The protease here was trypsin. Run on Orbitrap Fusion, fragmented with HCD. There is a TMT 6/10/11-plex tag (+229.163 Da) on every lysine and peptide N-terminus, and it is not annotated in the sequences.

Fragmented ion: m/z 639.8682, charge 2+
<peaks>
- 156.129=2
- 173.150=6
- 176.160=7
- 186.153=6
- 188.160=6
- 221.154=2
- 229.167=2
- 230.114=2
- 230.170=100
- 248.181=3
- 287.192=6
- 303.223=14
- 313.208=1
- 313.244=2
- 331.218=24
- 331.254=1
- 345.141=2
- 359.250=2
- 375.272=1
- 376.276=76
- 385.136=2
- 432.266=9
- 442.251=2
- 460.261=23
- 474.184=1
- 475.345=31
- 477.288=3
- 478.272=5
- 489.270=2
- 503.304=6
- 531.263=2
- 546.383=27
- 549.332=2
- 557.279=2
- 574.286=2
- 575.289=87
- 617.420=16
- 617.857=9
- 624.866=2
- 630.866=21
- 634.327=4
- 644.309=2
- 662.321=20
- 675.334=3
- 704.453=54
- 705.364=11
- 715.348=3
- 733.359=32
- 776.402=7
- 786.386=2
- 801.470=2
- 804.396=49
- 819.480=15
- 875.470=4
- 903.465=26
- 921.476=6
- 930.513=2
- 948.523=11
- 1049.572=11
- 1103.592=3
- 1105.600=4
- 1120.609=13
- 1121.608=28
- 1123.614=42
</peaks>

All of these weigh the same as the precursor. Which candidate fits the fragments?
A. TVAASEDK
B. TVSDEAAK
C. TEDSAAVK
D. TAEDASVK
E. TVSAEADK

Chosen: C (TEDSAAVK). The counts of b and y ions that match are 4 for A, 4 for B, 14 for C, 6 for D and 4 for E.

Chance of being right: 0.99
Assigned peaks:
376.276,y1
475.345,y2
546.383,y3
617.420,y4
704.453,y5
819.480,y6
948.523,y7
331.218,b1
460.261,b2
575.289,b3
662.321,b4
733.359,b5
804.396,b6
903.465,b7
359.250,y1-NH3
801.470,y6-H2O
930.513,y7-H2O
442.251,b2-H2O
557.279,b3-H2O
644.309,b4-H2O
715.348,b5-H2O
786.386,b6-H2O
303.223,a1
432.266,a2
634.327,a4
705.364,a5
776.402,a6
875.470,a7
630.866,precursor-H2O++
230.114,internal SAA
345.141,internal DSAA
230.170,tag ion